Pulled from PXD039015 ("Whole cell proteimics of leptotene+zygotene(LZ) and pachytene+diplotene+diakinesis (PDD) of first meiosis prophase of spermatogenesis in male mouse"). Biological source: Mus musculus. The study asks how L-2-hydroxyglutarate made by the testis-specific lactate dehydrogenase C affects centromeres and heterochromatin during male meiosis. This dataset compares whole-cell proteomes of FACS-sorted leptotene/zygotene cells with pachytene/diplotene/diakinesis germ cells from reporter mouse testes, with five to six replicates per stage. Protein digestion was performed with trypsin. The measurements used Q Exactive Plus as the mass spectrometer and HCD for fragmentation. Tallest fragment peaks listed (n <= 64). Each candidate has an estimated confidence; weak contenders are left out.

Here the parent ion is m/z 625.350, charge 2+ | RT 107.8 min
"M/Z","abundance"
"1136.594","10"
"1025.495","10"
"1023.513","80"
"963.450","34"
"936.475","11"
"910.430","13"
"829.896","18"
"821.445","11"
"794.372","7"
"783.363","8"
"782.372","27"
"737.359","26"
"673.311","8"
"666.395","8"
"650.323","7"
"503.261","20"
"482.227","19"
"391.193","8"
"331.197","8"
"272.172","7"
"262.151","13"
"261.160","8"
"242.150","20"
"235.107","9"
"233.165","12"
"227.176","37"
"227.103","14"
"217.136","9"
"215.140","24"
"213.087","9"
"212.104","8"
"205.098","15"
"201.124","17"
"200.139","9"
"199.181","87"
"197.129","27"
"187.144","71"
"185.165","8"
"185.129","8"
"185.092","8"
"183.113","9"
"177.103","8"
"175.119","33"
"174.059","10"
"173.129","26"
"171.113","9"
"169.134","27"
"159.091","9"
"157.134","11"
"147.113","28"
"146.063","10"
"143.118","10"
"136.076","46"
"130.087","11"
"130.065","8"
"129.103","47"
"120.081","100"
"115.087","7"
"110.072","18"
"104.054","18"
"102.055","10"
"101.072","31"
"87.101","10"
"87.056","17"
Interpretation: LILQYLDSER
Reliability: probable, 90%
Modifications: none | Chemical formula: C56H92N14O18 | Theoretical neutral mass: 1248.6714 Da | Neutral mass: 1248.685 Da | Order taken from the database: Y5-D7, S8-E9
Peak labels: Q immonium 101.072; E immonium 102.055; Y immonium 136.076; y1 175.119; a2 199.181; b2 227.176; y3 391.193; y6 782.372; y7 910.430; y8 1023.513; y9 1136.594